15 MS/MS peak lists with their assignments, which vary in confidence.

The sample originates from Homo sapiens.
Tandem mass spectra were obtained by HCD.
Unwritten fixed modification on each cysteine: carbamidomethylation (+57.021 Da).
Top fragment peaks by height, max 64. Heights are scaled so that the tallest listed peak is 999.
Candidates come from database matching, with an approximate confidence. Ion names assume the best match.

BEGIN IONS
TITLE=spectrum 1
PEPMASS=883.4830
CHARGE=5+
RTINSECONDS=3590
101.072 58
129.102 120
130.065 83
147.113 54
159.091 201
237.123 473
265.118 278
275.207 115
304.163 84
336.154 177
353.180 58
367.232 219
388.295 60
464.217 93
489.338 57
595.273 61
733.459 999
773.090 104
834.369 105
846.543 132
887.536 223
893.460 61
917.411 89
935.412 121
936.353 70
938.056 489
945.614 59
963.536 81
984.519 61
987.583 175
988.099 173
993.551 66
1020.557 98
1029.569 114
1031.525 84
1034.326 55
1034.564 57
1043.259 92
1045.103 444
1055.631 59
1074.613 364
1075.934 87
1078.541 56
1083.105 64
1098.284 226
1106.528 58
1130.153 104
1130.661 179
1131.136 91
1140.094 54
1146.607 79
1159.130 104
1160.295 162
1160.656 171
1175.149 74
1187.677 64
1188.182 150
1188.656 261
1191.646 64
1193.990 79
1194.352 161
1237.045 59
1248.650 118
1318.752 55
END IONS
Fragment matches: y6+ at 733.459; y16++ at 938.056; a2+ at 237.123; y18++ at 1045.103; b2+ at 265.118; y15++ at 887.536; y6++ at 367.232; imm. W at 159.091; y20++ 13C at 1130.661; b3+ at 336.154; y17++ at 987.583; y7+ at 846.543; b9+ at 935.412; y1-H2O+ at 129.102; y2+ at 275.207; b8+ at 834.369; y20++ at 1130.153; b4+ at 464.217; b9-H2O+ at 917.411; b29+++ at 1031.525; y3+ at 388.295; y8+ at 945.614; imm. Q at 101.072; y4+ at 489.338; y1+ at 147.113
Interpretation: TYAQGGQQTWAPERPLVGVNGLDVTSLRPFDLVIPFTIKK at M+1 (favoured); or TYAQGGQQTWAPERPLVGVN(deam)GLDVTSLRPFDLVIPFTIKK (outside chance)

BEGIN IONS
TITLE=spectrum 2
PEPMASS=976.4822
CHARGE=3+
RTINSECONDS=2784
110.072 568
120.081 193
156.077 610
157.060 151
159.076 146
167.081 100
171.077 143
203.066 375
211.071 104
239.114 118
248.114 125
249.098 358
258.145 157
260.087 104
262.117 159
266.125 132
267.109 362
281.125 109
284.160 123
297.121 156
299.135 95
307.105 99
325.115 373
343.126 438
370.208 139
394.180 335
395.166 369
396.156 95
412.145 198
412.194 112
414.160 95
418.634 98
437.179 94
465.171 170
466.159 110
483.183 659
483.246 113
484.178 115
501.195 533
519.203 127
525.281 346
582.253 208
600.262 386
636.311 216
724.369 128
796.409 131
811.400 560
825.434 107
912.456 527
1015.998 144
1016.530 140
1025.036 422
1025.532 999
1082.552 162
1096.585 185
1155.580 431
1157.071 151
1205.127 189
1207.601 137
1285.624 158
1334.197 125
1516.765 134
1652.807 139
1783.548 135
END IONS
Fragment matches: y9+ at 1025.532; y1+ at 156.077; imm. H at 110.072; y7+ at 811.400; b6-H2O+ at 501.195; y8+ at 912.456; b4-H2O+ at 343.126; y20++ at 1155.580; y18++ at 1025.036; b7-H2O+ at 600.262; b2+ at 203.066; y3-NH3+ at 395.166; y2-NH3+ at 267.109; y4+ at 525.281; y5-NH3+ at 636.311; imm. F at 120.081; y21++ at 1205.127; y10+ at 1096.585; internal FN at 262.117; internal SAV at 258.145; internal GT at 159.076; y18-NH3++ at 1016.530; y14+ at 1652.807; internal QLQ at 370.208; y11-NH3+ at 1207.601; y2-H2O+ at 266.125; y6+ at 724.369; b6+ at 519.203; internal PSV at 284.160; y3+ at 412.194; internal NPS-H2O at 281.125; b3+ at 260.087; internal NPS at 299.135
Interpretation: SN(deam)GTSAVFNPSVLHYQQALTSAQLQQH (secure)

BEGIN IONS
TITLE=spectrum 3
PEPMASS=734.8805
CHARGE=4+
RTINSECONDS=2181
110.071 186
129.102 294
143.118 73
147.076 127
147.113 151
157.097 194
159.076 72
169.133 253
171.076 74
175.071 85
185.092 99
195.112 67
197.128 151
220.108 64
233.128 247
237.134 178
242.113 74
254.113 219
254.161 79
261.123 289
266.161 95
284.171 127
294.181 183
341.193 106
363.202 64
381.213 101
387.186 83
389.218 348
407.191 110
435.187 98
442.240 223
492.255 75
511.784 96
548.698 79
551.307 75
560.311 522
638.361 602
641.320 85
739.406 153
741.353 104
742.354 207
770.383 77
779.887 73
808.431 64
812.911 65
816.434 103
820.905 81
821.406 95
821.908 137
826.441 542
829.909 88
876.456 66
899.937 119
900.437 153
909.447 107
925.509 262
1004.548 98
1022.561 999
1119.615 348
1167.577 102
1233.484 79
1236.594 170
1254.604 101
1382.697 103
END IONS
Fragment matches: y10+ at 1022.561; y6+ at 638.361; y8+ at 826.441; y11++ at 560.311; internal PYK at 389.218; y11+ at 1119.615; y1-H2O+ at 129.102; internal PY at 261.123; y9+ at 925.509; internal PV-CO at 169.133; internal PY-CO at 233.128; y4+ at 442.240; b3-H2O+ at 254.113; internal SP-CO at 157.097; imm. H at 110.071; internal PPV at 294.181; y7+ at 739.406; b18-NH3++ at 900.437; y1+ at 147.113; internal PV at 197.128; b16-H2O++ 13C2 at 821.908; y2+ at 284.171; a2+ at 147.076; b18-H2O++ at 899.937; a4+ at 407.191; y3+ at 341.193; b7+ at 816.434; internal SPPV at 381.213; internal SP at 185.092; b4+ at 435.187; y10-H2O+ at 1004.548; y10++ at 511.784; y2-H2O+ at 266.161; b16-H2O++ 13C at 821.406; b16++ at 829.909; b2+ at 175.071; b16-H2O++ at 820.905; internal PR at 254.161; b15-H2O++ at 770.383; internal PVTGH at 492.255; y11-H2O++ at 551.307; internal TG at 159.076; internal PP at 195.112; y8-H2O+ at 808.431
Interpretation: SSPYKPRPPQSSTGSTASPPVSTPVTGHK at M+1 (probable)

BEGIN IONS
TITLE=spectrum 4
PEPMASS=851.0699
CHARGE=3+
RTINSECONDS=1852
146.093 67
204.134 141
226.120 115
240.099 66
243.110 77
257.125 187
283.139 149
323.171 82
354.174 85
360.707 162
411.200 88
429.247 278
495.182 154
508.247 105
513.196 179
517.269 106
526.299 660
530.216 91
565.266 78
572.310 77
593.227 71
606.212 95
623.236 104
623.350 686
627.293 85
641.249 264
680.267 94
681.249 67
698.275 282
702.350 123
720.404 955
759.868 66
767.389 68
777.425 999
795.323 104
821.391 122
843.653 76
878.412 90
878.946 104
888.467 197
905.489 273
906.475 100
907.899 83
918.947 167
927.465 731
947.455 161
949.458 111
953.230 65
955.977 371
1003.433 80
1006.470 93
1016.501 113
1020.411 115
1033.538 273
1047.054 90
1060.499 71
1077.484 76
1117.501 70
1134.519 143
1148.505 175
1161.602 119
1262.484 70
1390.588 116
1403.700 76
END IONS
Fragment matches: y8+ at 777.425; y7+ at 720.404; y18++ at 927.465; y6+ at 623.350; y5+ at 526.299; y19++ at 955.977; b7+ at 698.275; y4+ at 429.247; y9+ at 905.489; y10+ at 1033.538; b6+ at 641.249; y9-NH3+ at 888.467; internal QQ at 257.125; b5+ at 513.196; b11+ at 1148.505; y18-NH3++ at 918.947; y7++ at 360.707; y19-NH3++ at 947.455; b5-H2O+ at 495.182; internal GPQ at 283.139; y2+ at 204.134; y14++ at 702.350; y11+ at 1161.602; b14+ at 1390.588; internal PQ at 226.120; y10-NH3+ at 1016.501; y10++ at 517.269; y17++ at 878.946; b6-H2O+ at 623.236; b8+ at 795.323; b7-H2O+ at 680.267; internal GPQQ at 411.200; internal PPQ at 323.171; internal QGG at 243.110; y14+ at 1403.700; b7-NH3+ at 681.249
Interpretation: DDGPQQGPPQQGGQQQQGPPPPQGK (secure)

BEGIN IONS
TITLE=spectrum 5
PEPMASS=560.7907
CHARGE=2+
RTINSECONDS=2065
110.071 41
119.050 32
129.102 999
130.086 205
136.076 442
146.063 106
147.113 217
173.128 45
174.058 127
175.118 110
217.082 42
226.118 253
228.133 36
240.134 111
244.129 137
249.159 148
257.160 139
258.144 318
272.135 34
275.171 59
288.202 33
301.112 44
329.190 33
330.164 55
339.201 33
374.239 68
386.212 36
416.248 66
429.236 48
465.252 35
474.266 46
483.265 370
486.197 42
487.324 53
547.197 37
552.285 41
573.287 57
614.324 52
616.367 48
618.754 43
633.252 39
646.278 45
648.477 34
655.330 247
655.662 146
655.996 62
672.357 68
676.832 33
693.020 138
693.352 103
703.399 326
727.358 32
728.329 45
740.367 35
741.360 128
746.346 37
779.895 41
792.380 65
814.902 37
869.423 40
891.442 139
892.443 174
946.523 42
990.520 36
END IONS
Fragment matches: y1-H2O+ at 129.102; y6+ at 703.399; y2-NH3+ at 258.144; y1+ at 147.113; y1-NH3+ at 130.086; y2-H2O+ at 257.160; y3+ at 374.239; y7++ at 416.248; y2+ at 275.171; internal SEL at 330.164; y4+ at 487.324; y5+ at 616.367; internal SELV at 429.236; y8+ at 946.523; y8-NH3++ at 465.252
Interpretation: (carb)-MDKSELVQK (probable)

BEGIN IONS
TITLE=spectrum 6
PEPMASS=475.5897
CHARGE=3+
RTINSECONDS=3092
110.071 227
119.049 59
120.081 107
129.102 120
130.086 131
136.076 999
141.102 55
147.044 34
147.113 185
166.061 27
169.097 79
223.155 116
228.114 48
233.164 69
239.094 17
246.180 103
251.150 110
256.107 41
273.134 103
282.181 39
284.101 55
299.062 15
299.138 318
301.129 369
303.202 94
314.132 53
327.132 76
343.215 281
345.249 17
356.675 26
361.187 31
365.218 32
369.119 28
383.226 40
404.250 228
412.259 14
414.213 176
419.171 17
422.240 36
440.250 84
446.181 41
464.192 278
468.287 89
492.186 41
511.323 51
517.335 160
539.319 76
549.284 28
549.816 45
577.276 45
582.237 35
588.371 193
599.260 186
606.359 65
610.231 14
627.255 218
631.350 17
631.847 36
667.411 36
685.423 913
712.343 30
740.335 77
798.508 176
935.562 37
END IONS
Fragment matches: imm. Y at 136.076; y7+ at 685.423; internal YH at 301.129; a2+ at 299.138; y7++ at 343.215; internal YYH at 464.192; y4+ at 404.250; imm. H at 110.071; b4+ at 627.255; y6+ at 588.371; a4+ at 599.260; y1+ at 147.113; internal YHI at 414.213; y8+ at 798.508; y5+ at 517.335; y1-NH3+ at 130.086; y1-H2O+ at 129.102; internal HI-CO at 223.155; internal HI at 251.150; internal YH-CO at 273.134; y2+ at 246.180; y3+ at 303.202; y9++ at 468.287; internal PALTG at 440.250; internal PA at 169.097; b5+ at 740.335; b2+ at 327.132; internal PALTGV at 539.319; internal PA-CO at 141.102; b4++ at 314.132; internal YYHI at 577.276; y10++ at 549.816; internal PALT at 383.226; internal IPA at 282.181; y9+ at 935.562; y7-H2O+ at 667.411; a5+ at 712.343; y11++ at 631.350
Interpretation: YYYHIPALTGVK (secure)

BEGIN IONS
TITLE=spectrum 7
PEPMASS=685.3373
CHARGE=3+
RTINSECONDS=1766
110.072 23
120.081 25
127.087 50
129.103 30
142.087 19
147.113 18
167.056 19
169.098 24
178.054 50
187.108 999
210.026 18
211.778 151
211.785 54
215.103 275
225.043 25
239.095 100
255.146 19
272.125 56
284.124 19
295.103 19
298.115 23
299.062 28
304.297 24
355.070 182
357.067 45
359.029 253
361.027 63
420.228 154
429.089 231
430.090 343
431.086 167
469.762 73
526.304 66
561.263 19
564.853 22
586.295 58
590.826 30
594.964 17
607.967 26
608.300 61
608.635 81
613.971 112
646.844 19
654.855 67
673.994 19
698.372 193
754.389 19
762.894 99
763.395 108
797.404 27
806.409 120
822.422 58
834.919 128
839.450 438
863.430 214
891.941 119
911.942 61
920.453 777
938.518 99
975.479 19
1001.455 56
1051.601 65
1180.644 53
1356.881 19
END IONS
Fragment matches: a2+ at 187.108; y19++ at 920.453; y8+ at 839.450; b2+ at 215.103; y17++ at 863.430; y13++ at 698.372; y8++ at 420.228; y16++ at 834.919; y15++ at 806.409; y18++ at 891.941; y19+++ at 613.971; y14++ 13C at 763.395; y9+ at 938.518; y14++ at 762.894; y9++ at 469.762; y12++ at 654.855; y10++ at 526.304; y10+ at 1051.601; y19-NH3++ at 911.942; y6+ at 586.295; y8-NH3+ at 822.422; b3+ at 272.125; y11+ at 1180.644; y11++ at 590.826; y1-H2O+ at 129.103; y15-H2O++ at 797.404; y1+ at 147.113; y18+++ at 594.964
Interpretation: DVGGGGSESQELVPRPGGNNK (secure)

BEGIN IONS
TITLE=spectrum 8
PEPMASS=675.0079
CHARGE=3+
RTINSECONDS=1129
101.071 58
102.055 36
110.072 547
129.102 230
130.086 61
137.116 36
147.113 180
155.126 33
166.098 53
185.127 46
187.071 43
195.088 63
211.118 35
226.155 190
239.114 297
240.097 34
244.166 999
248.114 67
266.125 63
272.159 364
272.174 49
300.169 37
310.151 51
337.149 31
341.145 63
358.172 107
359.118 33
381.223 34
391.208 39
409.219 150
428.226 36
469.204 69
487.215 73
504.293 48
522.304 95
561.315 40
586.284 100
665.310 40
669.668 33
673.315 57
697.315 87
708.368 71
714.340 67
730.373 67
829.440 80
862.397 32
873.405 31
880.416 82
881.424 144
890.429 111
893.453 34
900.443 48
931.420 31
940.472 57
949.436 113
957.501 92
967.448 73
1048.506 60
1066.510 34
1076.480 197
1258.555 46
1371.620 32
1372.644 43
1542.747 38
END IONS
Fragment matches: y2+ at 244.166; imm. H at 110.072; internal TAV at 272.159; b2+ at 239.114; y1-H2O+ at 129.102; y2-H2O+ at 226.155; y1+ at 147.113; b4+ at 409.219; b17-H2O++ at 881.424; b10-H2O+ at 949.436; b17++ at 890.429; internal NKD at 358.172; b5+ at 522.304; y8+ at 957.501; b9+ at 880.416; y7+ at 829.440; b10+ at 967.448; internal ENKD at 487.215; b7+ at 708.368; y13-NH3++ at 714.340; y6+ at 730.373; y1-NH3+ at 130.086; b11-H2O+ at 1048.506; imm. Q at 101.071; y8-NH3+ at 940.472; b3+ at 310.151; b5-H2O+ at 504.293; internal GE at 187.071; b6-H2O+ at 561.315; b4-H2O+ at 391.208; imm. E at 102.055; a2+ at 211.118; a4+ at 381.223; b11+ at 1066.510; internal GEGD at 359.118; b9-H2O+ at 862.397
Interpretation: HTAVLGEGDSVQVENKDPK (secure)

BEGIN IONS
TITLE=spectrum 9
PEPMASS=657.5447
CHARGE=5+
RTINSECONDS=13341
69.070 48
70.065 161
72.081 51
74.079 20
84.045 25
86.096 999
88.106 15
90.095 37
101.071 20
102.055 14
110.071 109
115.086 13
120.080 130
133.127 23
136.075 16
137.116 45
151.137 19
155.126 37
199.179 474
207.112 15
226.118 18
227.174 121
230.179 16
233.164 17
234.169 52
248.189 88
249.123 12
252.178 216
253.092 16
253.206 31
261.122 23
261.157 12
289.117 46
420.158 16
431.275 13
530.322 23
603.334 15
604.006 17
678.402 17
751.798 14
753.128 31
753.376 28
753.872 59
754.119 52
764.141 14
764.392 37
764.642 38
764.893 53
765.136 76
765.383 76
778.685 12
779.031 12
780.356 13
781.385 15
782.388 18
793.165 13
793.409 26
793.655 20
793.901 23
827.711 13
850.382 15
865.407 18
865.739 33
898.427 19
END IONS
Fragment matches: imm. L/I at 86.096; imm. P at 70.065; imm. F at 120.080; imm. H at 110.071; imm. V at 72.081; y7+ at 764.392; imm. Q-NH3 at 84.045; internal PY at 261.122; imm. Q at 101.071; imm. Y at 136.075; y1-H2O+ at 102.055
Interpretation: (ac)-RHAALVLFNRLPWGPYQALNCPDYVGIT (uncertain)

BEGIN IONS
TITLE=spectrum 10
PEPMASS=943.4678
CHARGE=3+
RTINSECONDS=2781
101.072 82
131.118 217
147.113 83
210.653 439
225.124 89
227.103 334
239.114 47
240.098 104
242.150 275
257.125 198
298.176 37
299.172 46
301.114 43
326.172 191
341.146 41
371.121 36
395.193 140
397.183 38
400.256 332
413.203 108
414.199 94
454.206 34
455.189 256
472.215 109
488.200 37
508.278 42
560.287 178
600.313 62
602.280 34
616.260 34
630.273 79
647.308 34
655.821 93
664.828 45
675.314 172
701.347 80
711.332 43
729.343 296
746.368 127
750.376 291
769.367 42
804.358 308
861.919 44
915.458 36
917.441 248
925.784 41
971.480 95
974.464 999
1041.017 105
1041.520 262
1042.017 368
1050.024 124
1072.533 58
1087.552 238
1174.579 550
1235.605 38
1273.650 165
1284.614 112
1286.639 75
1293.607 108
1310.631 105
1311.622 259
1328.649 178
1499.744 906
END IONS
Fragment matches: y9+ at 974.464; y14+ at 1499.744; y11+ at 1174.579; internal PE at 227.103; y4+ at 400.256; y7+ at 804.358; y14++ at 750.376; y8+ at 917.441; y10+ at 1087.552; internal PEV at 326.172; y5+ at 560.287; y6+ at 675.314; y12+ at 1273.650; internal PEVS at 413.203; y1+ at 147.113; a2+ at 101.072
Interpretation: AGSGAKLQ(deam)GDSEVKPEVSLGLEDCPGVK (uncertain); or AGSGAKLQGDSEVKPEVSLGLEDCPGVK at M+1 (uncertain)

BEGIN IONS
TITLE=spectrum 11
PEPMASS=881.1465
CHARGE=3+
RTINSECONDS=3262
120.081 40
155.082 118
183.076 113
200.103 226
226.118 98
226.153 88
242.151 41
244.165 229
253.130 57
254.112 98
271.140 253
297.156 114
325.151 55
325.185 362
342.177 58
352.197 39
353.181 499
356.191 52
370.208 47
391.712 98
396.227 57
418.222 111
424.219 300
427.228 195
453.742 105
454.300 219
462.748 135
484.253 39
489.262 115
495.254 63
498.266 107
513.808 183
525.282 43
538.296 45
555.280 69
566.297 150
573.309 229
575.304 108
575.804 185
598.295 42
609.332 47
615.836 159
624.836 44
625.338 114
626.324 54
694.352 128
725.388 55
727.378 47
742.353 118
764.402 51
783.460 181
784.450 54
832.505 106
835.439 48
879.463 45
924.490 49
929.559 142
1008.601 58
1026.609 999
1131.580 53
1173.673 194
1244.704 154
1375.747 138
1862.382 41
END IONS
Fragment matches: y10+ at 1026.609; b4-NH3+ at 353.181; b5-NH3+ at 424.219; b3+ at 271.140; y2+ at 244.165; b2+ at 200.103; y4+ at 454.300; y11+ at 1173.673; y10++ at 513.808; y12+ at 1244.704; y9+ at 929.559; y13+ at 1375.747; b8-NH3+ at 694.352; internal PG at 155.082; b2-NH3+ at 183.076; y8+ at 832.505; internal PGA at 226.118; b3-NH3+ at 254.112; y2-H2O+ at 226.153; b6-NH3+ at 495.254; internal AAQA at 342.177; b3-H2O+ at 253.130; b9-H2O+ at 764.402; b11+ at 924.490; b10-H2O+ at 835.439; b4+ at 370.208; internal AAV at 242.151; imm. F at 120.081; b4-H2O+ at 352.197
Interpretation: QAAVAAQAAAAAATVMAFPPGALHPLPK (probable)

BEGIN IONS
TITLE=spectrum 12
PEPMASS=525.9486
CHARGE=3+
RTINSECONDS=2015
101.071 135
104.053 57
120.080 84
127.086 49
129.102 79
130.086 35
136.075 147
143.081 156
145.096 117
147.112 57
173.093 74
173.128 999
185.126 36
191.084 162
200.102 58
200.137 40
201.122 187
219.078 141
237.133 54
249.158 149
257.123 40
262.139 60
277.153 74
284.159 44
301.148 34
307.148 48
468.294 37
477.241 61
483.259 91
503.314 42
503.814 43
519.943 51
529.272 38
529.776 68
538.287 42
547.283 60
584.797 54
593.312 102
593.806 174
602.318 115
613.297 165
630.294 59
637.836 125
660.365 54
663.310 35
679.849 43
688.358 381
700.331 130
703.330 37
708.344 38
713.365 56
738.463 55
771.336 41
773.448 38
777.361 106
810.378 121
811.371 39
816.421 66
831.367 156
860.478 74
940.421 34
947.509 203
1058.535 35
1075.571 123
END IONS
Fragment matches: a2+ at 173.128; y12++ at 688.358; y8+ at 947.509; b2+ at 201.122; y10-NH3++ at 593.806; imm. Q at 101.071; y11++ at 637.836; y9+ at 1075.571; internal TA-CO at 145.096; y10++ at 602.318; y10-H2O++ at 593.312; b5-H2O+ at 483.259; y1-H2O+ at 129.102; y7+ at 860.478; internal TA at 173.093; y9-NH3++ at 529.776; y4+ at 547.283; y2+ at 262.139; internal AQ at 200.102; y1+ at 147.112; y5+ at 660.365; prec-H2O+++ at 519.943; b3-H2O+ at 284.159; y12-NH3++ at 679.849; y9++ at 538.287; internal QQ at 257.123; y4-H2O+ at 529.272; y6+ at 773.448; y9-NH3+ at 1058.535; y1-NH3+ at 130.086; internal TAQ at 301.148
Interpretation: SLTAQQSSLIREDK (secure)

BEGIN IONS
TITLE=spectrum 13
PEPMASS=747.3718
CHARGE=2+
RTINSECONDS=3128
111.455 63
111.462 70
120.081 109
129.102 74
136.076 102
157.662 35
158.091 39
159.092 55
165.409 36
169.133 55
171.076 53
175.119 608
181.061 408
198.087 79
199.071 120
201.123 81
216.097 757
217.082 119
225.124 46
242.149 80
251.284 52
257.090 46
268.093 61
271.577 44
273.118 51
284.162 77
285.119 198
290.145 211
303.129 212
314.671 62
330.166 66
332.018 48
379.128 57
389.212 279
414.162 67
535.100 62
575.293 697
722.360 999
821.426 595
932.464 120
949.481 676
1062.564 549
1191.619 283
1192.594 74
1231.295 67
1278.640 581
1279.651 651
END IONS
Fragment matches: y5+ at 722.360; b2+ at 216.097; y4+ at 575.293; y7+ at 949.481; y10+ 13C at 1279.651; y1+ at 175.119; y6+ at 821.426; y10+ at 1278.640; y8+ at 1062.564; y9+ at 1191.619; y3+ at 389.212; b3+ at 303.129; y2+ at 290.145; b3-H2O+ at 285.119; b2-NH3+ at 199.071; y7-NH3+ at 932.464; internal SE at 217.082; imm. F at 120.081; internal LQ at 242.149; b2-H2O+ at 198.087; b4-H2O+ at 414.162; internal SEL at 330.166; imm. W at 159.092; y2-NH3+ at 273.118; y1-NH3+ at 158.091
Interpretation: SQSELQVFWVDR (secure)

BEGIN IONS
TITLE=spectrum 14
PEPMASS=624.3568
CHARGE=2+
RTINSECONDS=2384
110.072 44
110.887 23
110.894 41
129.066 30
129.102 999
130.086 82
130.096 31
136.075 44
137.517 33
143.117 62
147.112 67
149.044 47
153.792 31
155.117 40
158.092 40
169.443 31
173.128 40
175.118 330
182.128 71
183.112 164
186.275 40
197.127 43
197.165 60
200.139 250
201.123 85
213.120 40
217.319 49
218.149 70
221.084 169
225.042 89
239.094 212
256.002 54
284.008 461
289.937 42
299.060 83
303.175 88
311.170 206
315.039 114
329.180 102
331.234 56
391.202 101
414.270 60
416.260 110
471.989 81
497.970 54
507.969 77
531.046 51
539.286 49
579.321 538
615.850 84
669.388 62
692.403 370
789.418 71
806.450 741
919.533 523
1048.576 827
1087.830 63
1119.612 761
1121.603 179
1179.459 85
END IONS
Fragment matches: y8+ at 1048.576; y9+ at 1119.612; y6+ at 806.450; y4+ at 579.321; y7+ at 919.533; y5+ at 692.403; y1+ at 175.118; b2+ at 200.139; b3-H2O+ at 311.170; b2-NH3+ at 183.112; y3+ at 416.260; b3+ at 329.180; y2+ at 303.175; prec-NH3++ at 615.850; y6-NH3+ at 789.418; b2-H2O+ at 182.128; b6+ at 669.388; b5-NH3+ at 539.286; imm. Y at 136.075; y1-NH3+ at 158.092
Interpretation: KAEINLYLQR (secure)

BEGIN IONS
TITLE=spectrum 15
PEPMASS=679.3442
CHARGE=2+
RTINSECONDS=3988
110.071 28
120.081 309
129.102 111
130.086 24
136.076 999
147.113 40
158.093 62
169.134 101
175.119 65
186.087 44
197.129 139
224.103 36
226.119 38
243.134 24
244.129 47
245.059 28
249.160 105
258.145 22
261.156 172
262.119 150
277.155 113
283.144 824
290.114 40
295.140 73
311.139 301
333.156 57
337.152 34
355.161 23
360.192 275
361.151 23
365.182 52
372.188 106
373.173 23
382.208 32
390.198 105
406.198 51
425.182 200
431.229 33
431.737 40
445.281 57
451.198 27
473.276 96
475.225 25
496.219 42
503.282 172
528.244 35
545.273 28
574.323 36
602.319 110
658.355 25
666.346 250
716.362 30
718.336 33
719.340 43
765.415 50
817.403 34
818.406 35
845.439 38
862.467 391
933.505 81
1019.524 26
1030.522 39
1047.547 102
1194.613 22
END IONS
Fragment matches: imm. Y at 136.076; a2+ at 283.144; y7+ at 862.467; imm. F at 120.081; b2+ at 311.139; internal PVY at 360.192; y5+ at 666.346; b3+ at 425.182; y4+ at 503.282; y2+ at 261.156; internal FN at 262.119; internal PV at 197.129; internal YL at 277.155; y1-H2O+ at 129.102; internal PVYLE at 602.319; y3-H2O+ at 372.188; y3+ at 390.198; internal YL-CO at 249.160; y9+ at 1047.547; internal PV-CO at 169.134; internal PVYL at 473.276; y8+ at 933.505; internal NA-CO at 158.093; internal FNA at 333.156; internal YLE at 406.198; y6+ at 765.415; y2-NH3+ at 244.129; internal NA at 186.087; b4+ at 496.219; y7++ at 431.737; y1+ at 147.113; y9-NH3+ at 1030.522; y7-NH3+ at 845.439; internal APVY at 431.229; internal NAPV at 382.208; internal PVYLEN at 716.362; y1-NH3+ at 130.086; internal LE at 243.134; y3-NH3+ at 373.173; y10+ at 1194.613
Interpretation: YFNAPVYLENK (secure)